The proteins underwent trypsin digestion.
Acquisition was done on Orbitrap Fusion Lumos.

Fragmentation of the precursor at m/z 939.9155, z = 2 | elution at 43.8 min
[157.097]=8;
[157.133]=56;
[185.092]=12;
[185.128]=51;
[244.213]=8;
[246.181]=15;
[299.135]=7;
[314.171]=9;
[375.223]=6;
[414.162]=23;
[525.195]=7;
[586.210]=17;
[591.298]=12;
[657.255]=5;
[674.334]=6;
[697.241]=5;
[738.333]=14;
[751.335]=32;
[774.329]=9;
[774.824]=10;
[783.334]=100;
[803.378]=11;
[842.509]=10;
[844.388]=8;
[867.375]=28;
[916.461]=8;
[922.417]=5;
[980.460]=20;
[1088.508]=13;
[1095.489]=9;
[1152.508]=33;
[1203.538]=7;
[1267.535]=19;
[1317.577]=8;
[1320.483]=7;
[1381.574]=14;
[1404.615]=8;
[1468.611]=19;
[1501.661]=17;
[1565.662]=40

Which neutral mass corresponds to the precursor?
1877.816 Da = 2 × (m/z − 1.00728).

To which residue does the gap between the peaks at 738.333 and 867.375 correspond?
The two peaks differ by 129.042; this matches glutamate (E), residue mass 129.043.

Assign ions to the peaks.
{"246.181": "y2 +VK", "375.223": "y3 +E", "591.298": "y5 +SE", "738.333": "y6 +M[Oxidation]", "867.375": "y7 +E", "980.460": "y8 +I", "1095.489": "y9 +D", "1152.508": "y10 +G", "1267.535": "y11 +D", "1381.574": "y12 +N", "1468.611": "y13 +S", "1565.662": "y14 +P", "783.334": "y14++", "185.128": "b2 +AL", "314.171": "b3 +E", "674.334": "y6-CH4SO", "803.378": "y7-CH4SO", "916.461": "y8-CH4SO", "1088.508": "y10-CH4SO", "1203.538": "y11-CH4SO", "1317.577": "y12-CH4SO", "1404.615": "y13-CH4SO", "1501.661": "y14-CH4SO", "751.335": "y14-CH4SO++", "774.329": "y14-H2O++", "774.824": "y14-NH3++", "157.133": "a2", "157.097": "int(PS-CO)", "185.092": "int(PS)", "299.135": "int(PSN)", "414.162": "int(PSND)", "586.210": "int(PSNDGD)"}

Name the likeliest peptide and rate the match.
ALEPSNDGDIEM[Oxidation]SEEVK [0.99]